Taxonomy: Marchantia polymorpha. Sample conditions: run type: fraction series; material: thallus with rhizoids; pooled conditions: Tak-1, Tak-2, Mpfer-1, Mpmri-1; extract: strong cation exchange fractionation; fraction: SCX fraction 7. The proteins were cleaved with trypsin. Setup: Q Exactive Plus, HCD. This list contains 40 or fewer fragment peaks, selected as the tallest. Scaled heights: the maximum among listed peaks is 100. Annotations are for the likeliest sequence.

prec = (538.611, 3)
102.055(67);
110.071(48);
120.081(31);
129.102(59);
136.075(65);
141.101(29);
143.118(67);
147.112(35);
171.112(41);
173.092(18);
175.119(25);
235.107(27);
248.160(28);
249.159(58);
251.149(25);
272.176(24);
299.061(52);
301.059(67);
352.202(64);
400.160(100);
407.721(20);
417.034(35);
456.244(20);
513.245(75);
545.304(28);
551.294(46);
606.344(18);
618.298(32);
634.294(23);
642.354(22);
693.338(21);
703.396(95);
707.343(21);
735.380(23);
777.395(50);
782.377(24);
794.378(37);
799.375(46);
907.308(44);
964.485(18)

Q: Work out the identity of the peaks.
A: y1 +K at 147.112 | y2 +T at 248.160 | y5 +TKE at 606.344 | y6 +P at 703.396 | y6++ at 352.202 | y10++ at 551.294 | b3 +DFH at 400.160 | b4 +L at 513.245 | b7 +PTA at 782.377 | y1-H2O at 129.102 | y7-H2O++ at 407.721 | b6-H2O at 693.338 | a2 at 235.107 | internal EPTK at 456.244 | immonium E at 102.055 | immonium H at 110.071 | immonium F at 120.081

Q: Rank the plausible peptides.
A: DFHLPTAEPTKETK, probability 99%

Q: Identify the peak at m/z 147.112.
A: The m/z 147.112 peak is y1, meaning the last residue (K), charge 1+.

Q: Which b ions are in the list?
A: b3, b4 and b7.

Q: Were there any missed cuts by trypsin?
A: The count is 1, after K11.

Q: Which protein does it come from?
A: C2H2-type domain-containing protein (AXG93_93s1050, A0A176WS62), residues 1059 to 1072; it is shared, with other genes numbering 1.